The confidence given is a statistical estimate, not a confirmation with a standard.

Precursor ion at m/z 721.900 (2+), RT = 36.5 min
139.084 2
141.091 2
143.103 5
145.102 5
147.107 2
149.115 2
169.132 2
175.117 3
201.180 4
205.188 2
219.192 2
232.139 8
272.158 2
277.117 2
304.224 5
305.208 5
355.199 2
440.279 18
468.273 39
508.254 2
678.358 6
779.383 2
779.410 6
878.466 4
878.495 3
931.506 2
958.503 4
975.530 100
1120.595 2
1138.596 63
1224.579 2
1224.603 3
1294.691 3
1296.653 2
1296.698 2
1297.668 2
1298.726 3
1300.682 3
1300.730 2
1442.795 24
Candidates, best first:
  [iTRAQ8plex]-YPVTGLFEGR [0.99]
Modified residues: an iTRAQ 8-plex tag on the N-terminus | Molecular formula: C60[13C]7H103N16[15N]O18 | Calculated mass: 1441.7872 Da | Explained intensity: 62% | Cleavages seen: 7 of 9 | Organism: Felis catus | Observed mass: 1441.785 Da
Annotated peaks: 975.530 -> y(9); 468.273 -> b(1); 1442.795 -> p; 440.279 -> a(1); 232.139 -> y(2); 678.358 -> y(6); 779.410 -> y(7); 958.503 -> y(9)-NH3; 878.466 -> y(8); 175.117 -> y(1); 355.199 -> internal PVTG; 508.254 -> y(4); 277.117 -> internal FE; 272.158 -> internal TGL

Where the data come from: Species sampled: Felis catus. Conditions of this sample: time: 7 days post-infection. The enzyme used for digestion was trypsin. Run on TripleTOF 5600.